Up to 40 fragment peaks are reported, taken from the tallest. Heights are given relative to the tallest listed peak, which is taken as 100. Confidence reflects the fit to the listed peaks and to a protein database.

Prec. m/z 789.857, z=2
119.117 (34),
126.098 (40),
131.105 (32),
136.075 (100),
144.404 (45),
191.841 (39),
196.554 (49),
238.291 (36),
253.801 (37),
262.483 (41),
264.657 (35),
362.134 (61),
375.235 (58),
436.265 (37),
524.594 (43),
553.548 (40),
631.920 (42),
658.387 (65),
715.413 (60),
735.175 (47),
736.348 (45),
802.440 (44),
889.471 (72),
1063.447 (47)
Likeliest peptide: [Acetyl]-SYSYM[Oxidation]SSGPSVISR, 90%
Elemental formula: C67H103N17O25S; Theoretical neutral mass: 1577.7032 Da; Matched intensity: 40%; Cleavages seen: 5 of 13; From protein: Keratin 15 (krt94, A0A671TYG4); Protein positions: 2-15; Taxon: Sparus aurata; Precursor neutral mass: 1577.699 Da
Annotation:
| m/z | ion |
|---|---|
| 136.075 | Imm-Y |
| 362.134 | b3-H2O |
| 375.235 | y3 |
| 658.387 | y6 |
| 715.413 | y7 |
| 802.440 | y8 |
| 889.471 | y9 |

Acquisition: Sample: Sparus aurata. The sample: material: liver; trial: hypoxia; time: 48 h. The proteins were cleaved with trypsin. The measurements were made on Q Exactive.